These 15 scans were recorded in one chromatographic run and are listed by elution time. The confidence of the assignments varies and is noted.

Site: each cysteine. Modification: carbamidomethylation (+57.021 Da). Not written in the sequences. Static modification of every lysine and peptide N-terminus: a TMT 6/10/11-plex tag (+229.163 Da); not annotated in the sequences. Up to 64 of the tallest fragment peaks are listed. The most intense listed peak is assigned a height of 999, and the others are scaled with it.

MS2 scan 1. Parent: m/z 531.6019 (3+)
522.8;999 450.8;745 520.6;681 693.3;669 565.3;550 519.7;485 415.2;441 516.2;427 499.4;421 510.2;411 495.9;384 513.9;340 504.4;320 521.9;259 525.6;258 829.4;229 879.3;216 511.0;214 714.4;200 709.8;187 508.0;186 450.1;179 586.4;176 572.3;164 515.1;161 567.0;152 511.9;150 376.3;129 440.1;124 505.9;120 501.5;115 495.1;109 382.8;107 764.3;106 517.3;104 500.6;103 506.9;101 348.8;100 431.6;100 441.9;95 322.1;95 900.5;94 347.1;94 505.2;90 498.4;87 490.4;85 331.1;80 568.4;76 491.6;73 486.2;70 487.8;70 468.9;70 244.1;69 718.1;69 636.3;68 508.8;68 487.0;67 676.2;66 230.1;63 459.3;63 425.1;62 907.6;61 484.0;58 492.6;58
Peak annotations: y_2+ +M(+15.99)R (322.1) | y_3+ +Q (450.1) | y_4+ +D (565.3) | y_5+ +Q (693.3) | y_5++ (347.1) | y_6+ +A (764.3) | y_6++ (382.8) | y_7+ +D (879.3) | y_7++ (440.1) | y_8++ +Q (504.4) | b_3+ +VGL (499.4) | b_4+ +S (586.4) | b_5+ +Q (714.4) | b_6+ +D (829.4) | b_6++ (415.2) | b_7+ +A (900.5) | b_7++ (450.8) | b_9++ +QD (572.3) | b_10++ +Q (636.3) | b_11++ +M(+15.99) (709.8) | y_5-NH3+ (676.2) | b_4-H2O+ (568.4) | b_7-H2O++ (441.9) | b_8-H2O++ (505.9) | precursor-H2O+++ (525.6) | b_3+ 13C (500.6)
Possible peptides: {"VGLSQDAQDQM(+15.99)R": "very high"}
Chemical formula: C61[13C]4H110N19[15N]O24S; Matched intensity: 46%; Backbone bonds with an ion: 9 of 11

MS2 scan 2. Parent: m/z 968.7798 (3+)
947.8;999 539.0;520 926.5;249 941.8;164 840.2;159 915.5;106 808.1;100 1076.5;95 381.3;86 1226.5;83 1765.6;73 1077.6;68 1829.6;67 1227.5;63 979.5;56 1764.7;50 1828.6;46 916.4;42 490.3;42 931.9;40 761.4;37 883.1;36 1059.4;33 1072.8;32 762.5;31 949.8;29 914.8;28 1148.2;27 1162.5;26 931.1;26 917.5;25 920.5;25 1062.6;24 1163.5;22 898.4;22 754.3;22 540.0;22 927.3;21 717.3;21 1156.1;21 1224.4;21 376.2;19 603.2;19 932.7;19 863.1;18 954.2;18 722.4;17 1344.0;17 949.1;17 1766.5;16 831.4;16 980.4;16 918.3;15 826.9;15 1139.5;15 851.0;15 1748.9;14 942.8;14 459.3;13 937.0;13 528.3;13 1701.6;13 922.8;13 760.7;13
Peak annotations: y_1+ +K (376.2) | y_7+ (979.5) | y_7++ (490.3) | y_9+ +SC (1226.5) | y_15+ (1828.6) | y_15++ (914.8) | b_4+ (761.4) | b_4++ (381.3) | b_7+ +SLD (1076.5) | b_7++ (539.0) | b_11++ (754.3) | b_13++ +GD (840.2) | b_14+ +S (1765.6) | b_17++ +CPT (1062.6) | b_19++ +GN (1148.2) | b_7-NH3+ (1059.4) | y_7+ 13C (980.4) | b_7+ 13C (1077.6) | y_9+ 13C (1227.5) | b_14+ 13C (1766.5)
Possible peptides: {"YRPDSLDGPM(+15.99)EGDSCPTGNSM(+15.99)K": "high"}
Chemical formula: C113[13C]8H192N30[15N]2O44S3; Matched intensity: 38%; Backbone bonds with an ion: 9 of 21

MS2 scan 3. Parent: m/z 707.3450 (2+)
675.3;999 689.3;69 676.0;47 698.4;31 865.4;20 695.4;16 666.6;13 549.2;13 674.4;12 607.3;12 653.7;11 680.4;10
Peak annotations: precursor-H2O++ (698.4)
Possible peptides: {"ACFGAENLM(+15.99)R": "low"}

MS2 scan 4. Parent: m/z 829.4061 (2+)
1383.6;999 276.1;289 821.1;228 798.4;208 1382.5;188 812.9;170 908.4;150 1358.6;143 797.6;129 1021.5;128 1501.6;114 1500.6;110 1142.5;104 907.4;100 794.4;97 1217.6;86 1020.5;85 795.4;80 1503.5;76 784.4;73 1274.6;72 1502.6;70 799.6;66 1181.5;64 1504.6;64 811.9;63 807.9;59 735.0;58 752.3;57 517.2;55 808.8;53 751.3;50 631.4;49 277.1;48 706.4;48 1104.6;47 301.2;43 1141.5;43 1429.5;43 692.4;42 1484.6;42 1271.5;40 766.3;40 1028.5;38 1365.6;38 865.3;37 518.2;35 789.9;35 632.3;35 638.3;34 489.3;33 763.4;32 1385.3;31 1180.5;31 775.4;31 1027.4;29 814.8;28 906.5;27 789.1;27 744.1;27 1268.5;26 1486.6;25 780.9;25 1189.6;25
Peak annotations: y_2+ +TR (276.1) | y_5+ +CSD (638.3) | y_6+ +L (751.3) | y_8+ +YI (1027.4) | y_9+ +N (1141.5) | b_1+ +A (301.2) | b_3+ +SE (517.2) | b_4+ +N (631.4) | b_5+ +Y (794.4) | b_6+ +I (907.4) | b_7+ +L (1020.5) | b_8+ +C (1180.5) | b_10+ +SD (1382.5) | b_10-NH3+ (1365.6) | a_3+ (489.3) | precursor-NH3++ (821.1)
Possible peptides: {"ASENYILCSDTR": "very high"}
Chemical formula: C66[13C]4H113N18[15N]O25S; Matched intensity: 26%; Backbone bonds with an ion: 8 of 11

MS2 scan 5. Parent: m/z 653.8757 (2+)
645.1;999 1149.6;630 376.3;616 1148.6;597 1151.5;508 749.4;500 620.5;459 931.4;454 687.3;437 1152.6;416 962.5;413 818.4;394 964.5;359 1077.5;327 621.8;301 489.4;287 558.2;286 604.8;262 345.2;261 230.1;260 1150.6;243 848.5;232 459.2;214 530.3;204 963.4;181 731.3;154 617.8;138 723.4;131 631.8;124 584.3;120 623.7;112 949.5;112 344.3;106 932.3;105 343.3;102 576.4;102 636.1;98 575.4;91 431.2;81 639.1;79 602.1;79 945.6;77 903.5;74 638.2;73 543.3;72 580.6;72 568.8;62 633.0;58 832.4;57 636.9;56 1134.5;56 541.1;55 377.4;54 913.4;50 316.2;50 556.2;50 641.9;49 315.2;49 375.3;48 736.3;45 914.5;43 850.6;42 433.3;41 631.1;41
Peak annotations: y_1+ +K (376.3) | y_2+ +I (489.4) | y_3+ +M (620.5) | y_4+ +E (749.4) | y_4++ (375.3) | y_5+ +V (848.5) | y_6+ +N (962.5) | b_1+ +D (345.2) | b_2+ +N (459.2) | b_3+ +V (558.2) | b_4+ +E (687.3) | b_5+ +M (818.4) | b_6+ +I (931.4) | y_4-H2O+ (731.3) | y_6-NH3+ (945.6) | b_6-H2O+ (913.4) | a_2+ (431.2) | a_3+ (530.3) | a_6+ (903.5) | precursor-H2O++ (645.1) | y_1+ 13C (377.4) | b_6+ 13C (932.3) | y_6+ 13C (963.4)
Possible peptides: {"DNVEMIK": "very high"}
Chemical formula: C51[13C]8H101N11[15N]2O17S; Matched intensity: 51%; Backbone bonds with an ion: 6 of 6

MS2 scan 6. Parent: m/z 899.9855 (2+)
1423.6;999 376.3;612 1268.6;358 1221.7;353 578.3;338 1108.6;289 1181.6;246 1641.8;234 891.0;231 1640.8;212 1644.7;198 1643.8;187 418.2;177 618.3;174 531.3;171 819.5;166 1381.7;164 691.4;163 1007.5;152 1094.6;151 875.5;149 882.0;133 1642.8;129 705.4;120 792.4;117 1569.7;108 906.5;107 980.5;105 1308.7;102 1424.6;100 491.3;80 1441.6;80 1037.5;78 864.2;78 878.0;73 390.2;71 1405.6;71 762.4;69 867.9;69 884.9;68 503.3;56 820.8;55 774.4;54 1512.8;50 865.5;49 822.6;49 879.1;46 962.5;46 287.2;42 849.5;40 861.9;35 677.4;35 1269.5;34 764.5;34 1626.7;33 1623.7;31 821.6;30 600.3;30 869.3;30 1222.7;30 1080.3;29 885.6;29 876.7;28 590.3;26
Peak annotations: y_1+ +K (376.3) | y_2+ +D (491.3) | y_3+ +S (578.3) | y_4+ +I (691.4) | y_5+ +A (762.4) | y_6+ +G (819.5) | y_7+ +S (906.5) | y_8+ +T (1007.5) | y_9+ +S (1094.6) | y_10+ +S (1181.6) | y_11+ +S (1268.6) | y_12+ +L (1381.7) | y_13+ +M (1512.8) | b_1+ +G (287.2) | b_2+ +M (418.2) | b_3+ +L (531.3) | b_4+ +S (618.3) | b_5+ +S (705.4) | b_6+ +S (792.4) | b_8+ +TS (980.5) | b_9+ +G (1037.5) | b_10+ +A (1108.6) | b_11+ +I (1221.7) | b_12+ +S (1308.7) | b_13+ +D (1423.6) | b_4-H2O+ (600.3) | b_6-H2O+ (774.4) | b_7-H2O+ (875.5) | b_8-H2O+ (962.5) | b_13-H2O+ (1405.6) | a_2+ (390.2) | a_3+ (503.3) | a_4+ (590.3) | a_5+ (677.4) | a_6+ (764.5) | a_7+ (865.5) | precursor-H2O++ (891.0) | b_7-H2O+ 13C (876.7) | b_11+ 13C (1222.7) | y_11+ 13C (1269.5) | b_13+ 13C (1424.6)
Possible peptides: {"GMLSSSTSGAISDK": "very high"}
Chemical formula: C69[13C]8H133N17[15N]2O27S; Matched intensity: 76%; Backbone bonds with an ion: 13 of 13

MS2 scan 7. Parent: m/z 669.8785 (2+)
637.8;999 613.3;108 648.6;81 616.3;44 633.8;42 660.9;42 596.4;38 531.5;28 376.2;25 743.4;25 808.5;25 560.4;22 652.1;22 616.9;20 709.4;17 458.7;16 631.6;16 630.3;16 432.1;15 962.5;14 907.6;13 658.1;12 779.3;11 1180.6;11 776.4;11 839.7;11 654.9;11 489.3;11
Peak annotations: y_1+ +K (376.2) | y_2+ +L (489.3) | y_3+ +A (560.4) | precursor-H2O++ (660.9)
Possible peptides: {"M(+15.99)SWEALK": "high"}
Chemical formula: C55[13C]8H101N11[15N]2O16S; Matched intensity: 6%; Backbone bonds with an ion: 3 of 6

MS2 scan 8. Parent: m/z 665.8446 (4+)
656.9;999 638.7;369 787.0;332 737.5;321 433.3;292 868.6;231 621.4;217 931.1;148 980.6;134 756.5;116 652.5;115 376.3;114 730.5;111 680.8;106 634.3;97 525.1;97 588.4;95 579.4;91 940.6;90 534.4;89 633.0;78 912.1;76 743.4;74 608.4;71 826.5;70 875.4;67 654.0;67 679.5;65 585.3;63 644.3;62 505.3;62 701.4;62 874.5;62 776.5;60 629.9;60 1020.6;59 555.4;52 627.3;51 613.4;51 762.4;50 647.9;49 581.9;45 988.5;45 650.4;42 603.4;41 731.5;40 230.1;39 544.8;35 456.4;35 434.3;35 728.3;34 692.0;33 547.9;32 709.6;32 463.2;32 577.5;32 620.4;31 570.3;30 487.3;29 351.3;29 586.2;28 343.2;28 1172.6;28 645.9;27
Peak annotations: y_1+ +K (376.3) | y_2+ +G (433.3) | y_3+ +T (534.4) | y_4+ +S (621.4) | b_10++ (656.9) | b_12++ +FI (787.0) | b_13++ +Y (868.6) | b_14++ +S (912.1) | b_15++ +G (940.6) | b_16++ +C (1020.6) | y_4-H2O+ (603.4) | y_2+ 13C (434.3)
Possible peptides: {"FSPIHSTGQQFIYSGCSTGK": "very high"}
Chemical formula: C113[13C]8H184N28[15N]2O35S; Matched intensity: 41%; Backbone bonds with an ion: 9 of 19

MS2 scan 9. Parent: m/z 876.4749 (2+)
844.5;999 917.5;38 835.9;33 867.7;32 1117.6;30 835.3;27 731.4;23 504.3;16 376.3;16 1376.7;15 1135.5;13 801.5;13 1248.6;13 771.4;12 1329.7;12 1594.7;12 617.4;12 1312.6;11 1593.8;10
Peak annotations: y_1+ +K (376.3) | y_2+ +Q (504.3) | y_3+ +L (617.4) | y_4+ +N (731.4) | y_5+ +W (917.5) | y_7+ +SI (1117.6) | b_5+ (835.3) | b_7+ +WN (1135.5) | b_8+ +L (1248.6) | precursor-H2O++ (867.7)
Possible peptides: {"EM(+15.99)ESIWNLQK": "high"}
Chemical formula: C72[13C]8H128N16[15N]2O23S; Matched intensity: 16%; Backbone bonds with an ion: 6 of 9

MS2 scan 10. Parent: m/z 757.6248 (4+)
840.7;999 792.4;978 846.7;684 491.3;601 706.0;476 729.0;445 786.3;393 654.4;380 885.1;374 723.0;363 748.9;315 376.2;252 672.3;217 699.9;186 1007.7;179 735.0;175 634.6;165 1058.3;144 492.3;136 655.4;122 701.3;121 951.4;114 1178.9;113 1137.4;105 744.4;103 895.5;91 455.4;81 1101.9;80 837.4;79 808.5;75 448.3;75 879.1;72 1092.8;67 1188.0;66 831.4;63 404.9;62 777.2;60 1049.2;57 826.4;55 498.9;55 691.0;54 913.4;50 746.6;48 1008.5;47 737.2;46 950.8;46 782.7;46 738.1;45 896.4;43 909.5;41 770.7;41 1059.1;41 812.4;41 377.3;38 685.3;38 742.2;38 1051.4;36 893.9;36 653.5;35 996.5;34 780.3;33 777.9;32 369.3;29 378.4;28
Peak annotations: y_1+ +K (376.2) | y_2+ +D (491.3) | y_3+ +Y (654.4) | y_5+ +AT (826.4) | y_6+ +S (913.4) | b_4+ (701.3) | b_6++ +AH (455.4) | b_9++ +PWL (653.5) | b_14++ (951.4) | b_14+++ (634.6) | b_15++ +L (1007.7) | b_15+++ (672.3) | b_16++ +T (1058.3) | b_16+++ (706.0) | b_17++ +S (1101.9) | b_17+++ (735.0) | b_18++ +A (1137.4) | b_19+++ +T (792.4) | b_20+++ +Y (846.7) | y_5-H2O+ (808.5) | y_6-H2O+ (895.5) | y_7-H2O+ (996.5) | a_5+ (744.4) | b_19-H2O++ or b_19-NH3++ (1178.9) | y_1+ 13C (377.3) | y_2+ 13C (492.3) | y_3+ 13C (655.4)
Possible peptides: {"RDAEAHPWLSDYDDLTSATYDK": "very high"}
Chemical formula: C128[13C]8H201N31[15N]2O45; Matched intensity: 55%; Backbone bonds with an ion: 11 of 21

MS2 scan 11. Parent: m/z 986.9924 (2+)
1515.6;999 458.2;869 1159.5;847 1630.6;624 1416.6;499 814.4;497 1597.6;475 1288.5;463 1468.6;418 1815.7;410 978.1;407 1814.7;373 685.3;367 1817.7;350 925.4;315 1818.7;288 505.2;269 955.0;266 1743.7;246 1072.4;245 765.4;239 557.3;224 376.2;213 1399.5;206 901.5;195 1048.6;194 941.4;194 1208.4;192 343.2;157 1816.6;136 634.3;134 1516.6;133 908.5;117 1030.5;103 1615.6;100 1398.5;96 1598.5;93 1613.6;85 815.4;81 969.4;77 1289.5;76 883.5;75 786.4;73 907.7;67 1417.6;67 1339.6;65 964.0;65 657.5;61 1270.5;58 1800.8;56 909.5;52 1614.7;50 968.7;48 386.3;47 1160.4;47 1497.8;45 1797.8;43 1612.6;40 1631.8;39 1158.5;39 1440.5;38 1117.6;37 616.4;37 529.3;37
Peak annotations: y_1+ +K (376.2) | y_2+ +E (505.2) | y_3+ +E (634.3) | y_4+ +M (765.4) | y_5+ +C (925.4) | y_6+ +F (1072.4) | y_7+ +S (1159.5) | y_8+ +E (1288.5) | y_9+ +Q (1416.6) | y_10+ +V (1515.6) | y_11+ +D (1630.6) | b_1+ +I (343.2) | b_2+ +D (458.2) | b_3+ +V (557.3) | b_4+ +Q (685.3) | b_5+ +E (814.4) | b_6+ +S (901.5) | b_7+ +F (1048.6) | b_8+ +C (1208.4) | b_9+ +M (1339.6) | b_10+ +E (1468.6) | b_11+ +E (1597.6) | y_3-H2O+ (616.4) | y_8-H2O+ (1270.5) | y_9-H2O+ (1398.5) | y_9-NH3+ (1399.5) | y_10-H2O+ (1497.8) | y_11-H2O+ (1612.6) | y_11-NH3+ (1613.6) | b_6-H2O+ (883.5) | b_7-H2O+ (1030.5) | a_3+ (529.3) | a_4+ (657.5) | a_5+ (786.4) | a_10+ (1440.5) | precursor-H2O++ (978.1) | b_5+ 13C (815.4) | y_7+ 13C (1160.4) | y_8+ 13C (1289.5) | y_9+ 13C (1417.6) | y_10+ 13C (1516.6) | b_11+ 13C (1598.5) | y_11-NH3+ 13C (1614.7) | y_11+ 13C (1631.8)
Possible peptides: {"IDVQESFCMEEK": "very high"}
Chemical formula: C79[13C]8H139N17[15N]2O28S2; Matched intensity: 78%; Backbone bonds with an ion: 11 of 11

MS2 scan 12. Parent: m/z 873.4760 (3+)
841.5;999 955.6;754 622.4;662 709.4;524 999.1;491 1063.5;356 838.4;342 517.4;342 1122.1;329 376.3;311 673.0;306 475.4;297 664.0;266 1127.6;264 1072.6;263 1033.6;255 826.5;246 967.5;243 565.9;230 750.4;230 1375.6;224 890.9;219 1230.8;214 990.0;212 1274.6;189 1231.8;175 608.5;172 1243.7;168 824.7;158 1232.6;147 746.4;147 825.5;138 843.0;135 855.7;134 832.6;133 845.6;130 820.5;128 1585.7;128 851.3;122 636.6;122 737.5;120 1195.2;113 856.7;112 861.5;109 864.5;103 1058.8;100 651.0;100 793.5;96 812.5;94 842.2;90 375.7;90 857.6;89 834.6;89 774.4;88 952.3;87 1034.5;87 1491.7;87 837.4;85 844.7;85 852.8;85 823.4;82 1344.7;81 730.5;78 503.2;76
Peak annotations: y_1+ +K (376.3) | y_2+ +V (475.4) | y_3+ +F (622.4) | y_4+ +S (709.4) | y_5+ +E (838.4) | y_6+ +E (967.5) | y_7+ +C (1127.6) | y_8+ +F (1274.6) | y_9+ +T (1375.6) | y_11+ +PI (1585.7) | y_11++ (793.5) | b_2+ +YK (750.4) | b_2++ (375.7) | b_5+ +PGE (1033.6) | b_5++ (517.4) | b_6++ +P (565.9) | b_7+ +I (1243.7) | b_8+ +T (1344.7) | b_8++ (673.0) | b_9+ +F (1491.7) | b_9++ (746.4) | b_10++ +C (826.5) | b_11++ +E (890.9) | b_12++ +E (955.6) | b_13++ +S (999.1) | b_14++ +F (1072.6) | b_15++ +V (1122.1) | y_5-H2O+ (820.5) | b_8-H2O++ (664.0) | b_9-H2O++ (737.5) | b_13-H2O++ (990.0) | b_14-H2O++ (1063.5) | b_5+ 13C (1034.5)
Possible peptides: {"YKPGEPITFCEESFVK": "very high"}
Chemical formula: C113[13C]12H191N22[15N]3O33S; Matched intensity: 66%; Backbone bonds with an ion: 12 of 15

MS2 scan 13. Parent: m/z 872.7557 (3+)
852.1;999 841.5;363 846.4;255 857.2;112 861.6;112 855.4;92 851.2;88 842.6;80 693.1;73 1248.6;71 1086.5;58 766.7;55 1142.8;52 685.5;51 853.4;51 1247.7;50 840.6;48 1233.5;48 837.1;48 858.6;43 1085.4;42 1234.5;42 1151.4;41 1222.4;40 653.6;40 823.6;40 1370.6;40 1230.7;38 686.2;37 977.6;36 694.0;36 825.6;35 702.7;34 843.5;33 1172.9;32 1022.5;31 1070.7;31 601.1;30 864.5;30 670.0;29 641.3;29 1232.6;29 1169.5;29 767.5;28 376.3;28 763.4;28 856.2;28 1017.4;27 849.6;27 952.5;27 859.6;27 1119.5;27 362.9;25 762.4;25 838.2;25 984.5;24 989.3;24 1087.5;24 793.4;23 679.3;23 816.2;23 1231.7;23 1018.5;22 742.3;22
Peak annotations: y_6+ (857.2) | y_8+ +NN (1085.4) | y_9+ +F (1232.6) | b_4+ (641.3) | b_5+ +T (742.3) | b_7+ +QF (1017.4) | b_9+ +TE (1247.7) | b_12++ +HFN (823.6) | b_7+ 13C (1018.5)
Possible peptides: {"SPNLTQFTEHFNNM(+15.99)SYWVR": "high"}
Chemical formula: C115[13C]4H171N30[15N]O34S; Matched intensity: 9%; Backbone bonds with an ion: 8 of 18

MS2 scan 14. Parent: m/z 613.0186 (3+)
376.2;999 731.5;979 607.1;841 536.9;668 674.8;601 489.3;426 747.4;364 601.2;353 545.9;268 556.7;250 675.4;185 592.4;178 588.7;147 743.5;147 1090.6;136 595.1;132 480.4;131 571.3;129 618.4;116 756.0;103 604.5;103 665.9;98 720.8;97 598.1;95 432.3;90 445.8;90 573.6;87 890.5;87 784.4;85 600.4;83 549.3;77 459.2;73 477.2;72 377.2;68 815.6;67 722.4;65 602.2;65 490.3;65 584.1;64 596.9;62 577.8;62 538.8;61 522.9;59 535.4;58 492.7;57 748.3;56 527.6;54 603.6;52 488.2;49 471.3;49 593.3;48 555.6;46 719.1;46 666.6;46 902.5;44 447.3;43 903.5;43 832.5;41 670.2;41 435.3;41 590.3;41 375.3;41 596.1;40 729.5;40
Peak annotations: y_1+ +K (376.2) | y_2+ +L (489.3) | y_3+ +E (618.4) | y_4+ +E (747.4) | y_8++ (604.5) | b_2+ +TT (432.3) | b_5+ +PTL (743.5) | b_6+ +M(+15.99) (890.5) | b_6++ (445.8) | b_8+ +SL (1090.6) | b_8++ (545.9) | b_10++ +EE (674.8) | b_11++ +L (731.5) | y_2-H2O+ (471.3) | y_3-H2O+ (600.4) | y_4-H2O+ (729.5) | b_7-H2O++ (480.4) | b_8-H2O++ (536.9) | b_9-H2O++ (601.2) | b_10-H2O++ (665.9) | b_11-H2O++ (722.4) | precursor-H2O+++ (607.1) | y_1+ 13C (377.2) | y_2+ 13C (490.3) | y_4+ 13C (748.3)
Possible peptides: {"TTPTLM(+15.99)SLEELK": "very high"}
Chemical formula: C75[13C]8H143N15[15N]2O26S; Matched intensity: 70%; Backbone bonds with an ion: 8 of 11

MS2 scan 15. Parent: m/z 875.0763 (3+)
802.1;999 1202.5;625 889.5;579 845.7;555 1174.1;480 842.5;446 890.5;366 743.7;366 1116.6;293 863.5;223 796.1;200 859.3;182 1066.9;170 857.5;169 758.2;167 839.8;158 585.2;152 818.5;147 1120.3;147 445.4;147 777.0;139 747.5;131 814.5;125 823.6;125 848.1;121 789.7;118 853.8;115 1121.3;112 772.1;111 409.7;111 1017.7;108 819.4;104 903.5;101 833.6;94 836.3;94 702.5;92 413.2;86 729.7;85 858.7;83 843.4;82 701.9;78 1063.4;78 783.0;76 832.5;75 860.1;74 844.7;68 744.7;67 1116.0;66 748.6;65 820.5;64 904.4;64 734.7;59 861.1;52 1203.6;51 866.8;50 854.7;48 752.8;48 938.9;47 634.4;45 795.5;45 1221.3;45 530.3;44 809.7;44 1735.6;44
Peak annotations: y_9+ (1063.4) | y_10+ +G (1120.3) | y_11+ +T (1221.3) | y_18++ (938.9) | b_4+ (634.4) | b_5+ +L (747.5) | b_6+ +A (818.5) | b_6++ (409.7) | b_7+ +A (889.5) | b_7++ (445.4) | b_12++ (701.9) | b_13++ +T (752.8) | b_18++ (1066.9) | b_19++ +V (1116.0) | b_21++ +DG (1202.5) | b_14-H2O++ (772.1) | b_13-H2O++ or y_7+ (743.7) | y_8+ or y_17++ (903.5) | b_5+ 13C (748.6) | b_7+ 13C (890.5) | y_10+ 13C (1121.3)
Possible peptides: {"VFTGLAAPSLDTTGCCNHVDGMA": "very high"}
Chemical formula: C107[13C]4H176N29[15N]O37S3; Matched intensity: 35%; Backbone bonds with an ion: 10 of 22

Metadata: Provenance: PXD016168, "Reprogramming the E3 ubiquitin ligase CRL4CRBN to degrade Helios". Sample origin: Homo sapiens. Sample details: run type: fraction series; strain: Jurkat; material: cells; health: T-cell acute lymphoblastic leukemia cell line; time: 4 hours; tmt channels: vehicle (DMSO) x3, ALV1 1 µM, ALV2 1 µM; fraction: 5. The protease used was trypsin. MS instrument: Orbitrap Fusion Lumos | fragmentation: CID. Low-resolution MS/MS; allow 0.5 m/z on fragment masses.